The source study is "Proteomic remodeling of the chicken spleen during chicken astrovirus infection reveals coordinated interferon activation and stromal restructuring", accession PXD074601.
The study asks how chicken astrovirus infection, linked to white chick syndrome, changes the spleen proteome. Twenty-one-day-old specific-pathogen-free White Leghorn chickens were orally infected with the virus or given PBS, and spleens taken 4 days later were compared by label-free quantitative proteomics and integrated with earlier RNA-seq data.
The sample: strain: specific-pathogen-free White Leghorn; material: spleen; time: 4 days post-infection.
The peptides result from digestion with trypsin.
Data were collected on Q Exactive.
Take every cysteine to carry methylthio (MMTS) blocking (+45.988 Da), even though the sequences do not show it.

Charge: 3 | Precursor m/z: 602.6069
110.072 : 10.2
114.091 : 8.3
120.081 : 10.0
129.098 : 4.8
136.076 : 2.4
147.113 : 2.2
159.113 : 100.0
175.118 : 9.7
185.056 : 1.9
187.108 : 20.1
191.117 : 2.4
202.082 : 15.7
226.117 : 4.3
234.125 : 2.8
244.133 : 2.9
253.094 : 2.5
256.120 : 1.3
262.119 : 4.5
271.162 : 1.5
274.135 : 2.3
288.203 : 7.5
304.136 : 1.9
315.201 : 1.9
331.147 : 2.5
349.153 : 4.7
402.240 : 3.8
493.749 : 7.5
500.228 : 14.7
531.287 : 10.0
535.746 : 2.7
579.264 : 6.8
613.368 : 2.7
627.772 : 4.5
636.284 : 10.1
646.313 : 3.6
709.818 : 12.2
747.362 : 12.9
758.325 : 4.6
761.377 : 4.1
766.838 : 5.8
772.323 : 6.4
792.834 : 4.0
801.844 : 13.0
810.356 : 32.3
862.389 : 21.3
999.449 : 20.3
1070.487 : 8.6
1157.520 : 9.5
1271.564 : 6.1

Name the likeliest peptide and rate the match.
SVSNFNSAHDTDENLR [high]

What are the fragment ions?
110.072 imm H; 120.081 imm F; 159.113 a2; 175.118 y1; 187.108 b2; 202.082 internal SN; 234.125 internal NF-CO; 253.094 internal HD; 262.119 internal NF; 288.203 y2; 349.153 internal SNF; 500.228 y8++; 531.287 y4; 535.746 y9++; 579.264 y10++; 627.772 y11-NH3++; 636.284 y11++; 646.313 y5; 709.818 y12++; 747.362 y6; 758.325 y13-NH3++; 766.838 y13++; 801.844 y14-NH3++; 810.356 y14++; 862.389 y7; 999.449 y8; 1070.487 y9; 1157.520 y10; 1271.564 y11